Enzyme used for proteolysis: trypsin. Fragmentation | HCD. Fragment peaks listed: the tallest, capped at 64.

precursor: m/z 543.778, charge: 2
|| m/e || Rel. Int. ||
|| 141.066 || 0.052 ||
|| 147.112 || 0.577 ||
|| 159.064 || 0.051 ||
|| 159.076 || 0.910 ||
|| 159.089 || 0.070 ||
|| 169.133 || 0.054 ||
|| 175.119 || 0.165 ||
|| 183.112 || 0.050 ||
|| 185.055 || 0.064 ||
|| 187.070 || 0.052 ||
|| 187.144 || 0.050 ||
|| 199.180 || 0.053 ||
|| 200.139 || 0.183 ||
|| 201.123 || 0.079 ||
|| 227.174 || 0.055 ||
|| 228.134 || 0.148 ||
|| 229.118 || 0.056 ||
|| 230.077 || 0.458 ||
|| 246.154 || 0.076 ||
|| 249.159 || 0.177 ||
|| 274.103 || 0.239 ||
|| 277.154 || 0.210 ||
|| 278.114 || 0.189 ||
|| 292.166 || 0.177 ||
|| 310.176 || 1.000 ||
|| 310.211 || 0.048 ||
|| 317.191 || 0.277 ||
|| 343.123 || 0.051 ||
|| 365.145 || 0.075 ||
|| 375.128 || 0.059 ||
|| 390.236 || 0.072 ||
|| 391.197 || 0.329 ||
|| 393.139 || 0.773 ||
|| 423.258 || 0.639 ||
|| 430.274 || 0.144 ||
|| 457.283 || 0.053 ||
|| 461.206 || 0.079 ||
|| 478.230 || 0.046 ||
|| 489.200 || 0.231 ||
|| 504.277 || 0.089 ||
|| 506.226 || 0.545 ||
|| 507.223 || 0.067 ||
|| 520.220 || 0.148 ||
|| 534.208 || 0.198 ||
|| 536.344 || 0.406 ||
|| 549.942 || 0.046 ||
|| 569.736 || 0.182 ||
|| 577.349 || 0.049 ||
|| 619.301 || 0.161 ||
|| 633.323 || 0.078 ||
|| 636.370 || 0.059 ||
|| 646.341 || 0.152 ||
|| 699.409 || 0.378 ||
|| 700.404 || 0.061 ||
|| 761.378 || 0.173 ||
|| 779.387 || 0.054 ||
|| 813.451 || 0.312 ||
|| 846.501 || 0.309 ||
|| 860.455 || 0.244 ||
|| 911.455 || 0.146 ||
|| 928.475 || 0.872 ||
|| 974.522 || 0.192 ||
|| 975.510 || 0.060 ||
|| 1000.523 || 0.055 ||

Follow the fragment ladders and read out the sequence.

A neutral mass of 1085.541 Da follows from the precursor at m/z 543.778 with charge 2+.

y ladder, read from the C-terminal end, beginning with water plus a proton (19.018):
y1 147.112: +128.094 = K
y2 310.176: +163.064 = Y
y3 423.258: +113.082 = L/I
y4 536.344: +113.086 = L/I
y5 699.409: +163.065 = Y
y6 813.451: +114.042 = N
y7 928.475: +115.024 = D
Intact peptide (MH+) less the final y ion: 158.07 = a gap, perhaps A + S, or G + T

The b ions, taken from the N-terminus, build up from a proton (1.007):
b2 159.076: +158.069 = a gap, perhaps A + S, or G + T
b3 274.103: +115.027 = D

Sequence with mass gaps: {158.069}DNYLLYK. I and L are not distinguished.

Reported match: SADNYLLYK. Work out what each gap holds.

158.069 Da is SA, whose residues add up to 158.069.
The peptide's calculated mass is 1085.539 Da.

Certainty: firm
Fragment annotation:
b2-H2O+	141.066
y1+	147.112
b2+	159.076
internal-AD	187.070
internal-LL-CO	199.180
internal-LL	227.174
internal-DN	230.077
internal-YL-CO	249.159
b3+	274.103
internal-YL	277.154
internal-NY	278.114
y2-H2O+	292.166
y2+	310.176
internal-YLL	390.236
internal-NYL	391.197
internal-DNY	393.139
y3+	423.258
internal-NYLL	504.277
internal-DNYL	506.226
y4+	536.344
y5+	699.409
y6+	813.451
y7-NH3+	911.455
y7+	928.475